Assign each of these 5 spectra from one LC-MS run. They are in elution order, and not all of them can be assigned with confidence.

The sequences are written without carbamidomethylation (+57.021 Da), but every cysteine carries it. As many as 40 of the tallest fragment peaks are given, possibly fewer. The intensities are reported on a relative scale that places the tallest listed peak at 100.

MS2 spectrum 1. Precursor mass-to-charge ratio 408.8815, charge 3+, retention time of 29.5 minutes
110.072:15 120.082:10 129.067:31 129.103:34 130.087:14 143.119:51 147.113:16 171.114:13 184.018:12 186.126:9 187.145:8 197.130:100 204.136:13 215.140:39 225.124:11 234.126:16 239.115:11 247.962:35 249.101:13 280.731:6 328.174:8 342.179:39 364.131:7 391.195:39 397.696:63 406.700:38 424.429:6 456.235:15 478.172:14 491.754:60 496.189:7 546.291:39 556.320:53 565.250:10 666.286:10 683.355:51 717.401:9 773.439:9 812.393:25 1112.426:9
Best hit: EIAVEHN(deam)NLGK (60%); alternatively EIAVEHNN(deam)LGK (35%)
Peak identities for the leading candidate: 397.696 y7-18^2 | 491.754 y9^2 | 683.355 y6 | 143.119 int(AV-28) | 342.179 y6^2 | 215.140 a2 | 546.291 y5 | 406.700 y7^2 | 129.103 y1-18 | 812.393 y7 | 147.113 y1 | 110.072 Imm-H | 456.235 y8^2 | 130.087 y1-17 | 204.136 y2 | 171.114 int(AV) | 225.124 b2-18 | 186.126 y2-18 | 328.174 y9^3

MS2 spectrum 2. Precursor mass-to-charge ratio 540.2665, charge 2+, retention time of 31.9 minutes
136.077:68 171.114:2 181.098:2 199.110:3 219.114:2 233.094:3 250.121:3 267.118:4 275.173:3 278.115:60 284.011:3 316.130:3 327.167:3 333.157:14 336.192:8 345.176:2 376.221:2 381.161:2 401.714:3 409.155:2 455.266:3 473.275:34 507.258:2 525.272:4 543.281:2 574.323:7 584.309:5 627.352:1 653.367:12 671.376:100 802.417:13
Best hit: GGYMPTPTGAK (99%)
Peak identities: 671.376 y7 | 136.077 Imm-Y | 278.115 b3 | 473.275 y5 | 802.417 y8 | 653.367 y7-18 | 336.192 y7^2 | 574.323 y6 | 525.272 int(PTPTGA) | 401.714 y8^2 | 250.121 a3 | 327.167 int(PTGA) | 455.266 y5-18 | 199.110 int(PT) | 275.173 y3 | 381.161 a4 | 181.098 int(PT-18) | 409.155 b4 | 376.221 y4 | 171.114 int(PT-28)

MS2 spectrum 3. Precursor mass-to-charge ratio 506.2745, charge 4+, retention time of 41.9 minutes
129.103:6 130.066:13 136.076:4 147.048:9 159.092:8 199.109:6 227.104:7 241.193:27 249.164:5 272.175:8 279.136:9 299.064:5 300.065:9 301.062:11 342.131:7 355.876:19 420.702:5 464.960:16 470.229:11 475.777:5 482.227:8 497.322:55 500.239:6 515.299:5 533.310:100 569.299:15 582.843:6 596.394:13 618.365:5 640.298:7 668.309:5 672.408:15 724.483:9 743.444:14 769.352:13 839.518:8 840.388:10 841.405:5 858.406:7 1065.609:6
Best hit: TPDSVWTAVPEDKVPKPR (99%)
Peak identities: 533.310 y9^2 | 497.322 y4 | 355.876 y9^3 | 569.299 int(PEDKV) | 769.352 b7-18 | 596.394 y5 | 470.229 int(PEDK) | 840.388 b8-18 | 724.483 y6 | 839.518 y7 | 272.175 y2 | 482.227 b5-18 | 159.092 Imm-W | 227.104 int(PE) | 858.406 b8 | 342.131 int(PED) | 500.239 b5 | 582.843 y10^2 | 199.109 b2 | 1065.609 y9 | 668.309 b6-18 | 475.777 y8-18^2 | 249.164 y4^2 | 618.365 y11^2

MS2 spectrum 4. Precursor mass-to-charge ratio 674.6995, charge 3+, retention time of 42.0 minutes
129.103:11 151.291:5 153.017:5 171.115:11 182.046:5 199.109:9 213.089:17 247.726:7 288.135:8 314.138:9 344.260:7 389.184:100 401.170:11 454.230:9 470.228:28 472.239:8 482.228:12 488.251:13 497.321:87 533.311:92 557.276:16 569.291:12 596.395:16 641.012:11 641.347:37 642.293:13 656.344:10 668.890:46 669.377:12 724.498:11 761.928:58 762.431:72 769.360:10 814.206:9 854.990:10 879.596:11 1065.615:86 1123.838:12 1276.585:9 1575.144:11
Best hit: TPDSVWTAVPEDKVPKPR (90%)
Peak identities: 533.311 y9^2 | 497.321 y4 | 1065.615 y9 | 762.431 y13^2 iso1 | 761.928 y13^2 | 668.890 y12^2 | 470.228 int(PEDK) | 213.089 int(PD) | 596.395 y5 | 482.228 b5-18 | 641.012 y17^3 | 401.170 b4 | 171.115 a2 | 769.360 b7-18 | 199.109 b2 | 314.138 b3 | 288.135 int(WT)

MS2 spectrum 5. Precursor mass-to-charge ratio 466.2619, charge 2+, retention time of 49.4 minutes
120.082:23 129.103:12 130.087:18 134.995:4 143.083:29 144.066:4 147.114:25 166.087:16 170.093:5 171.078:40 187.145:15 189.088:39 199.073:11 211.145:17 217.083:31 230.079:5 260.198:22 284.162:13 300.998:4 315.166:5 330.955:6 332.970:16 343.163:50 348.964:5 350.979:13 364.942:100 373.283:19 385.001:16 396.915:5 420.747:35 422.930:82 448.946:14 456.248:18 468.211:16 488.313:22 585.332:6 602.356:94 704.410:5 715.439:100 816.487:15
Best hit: N(deam)TLNDLLK (99%)
Peak identities: 715.439 y6 | 602.356 y5 | 343.163 int(LND) | 189.088 a2 | 217.083 b2 | 147.114 y1 | 260.198 y2 | 488.313 y4 | 373.283 y3 | 456.248 int(LNDL) | 130.087 y1-17 | 816.487 y7 | 129.103 y1-18 | 199.073 b2-18 | 585.332 y5-17 | 230.079 int(ND)

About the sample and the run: Sample origin: Homo sapiens. Protease: trypsin. Fragmentation method: HCD.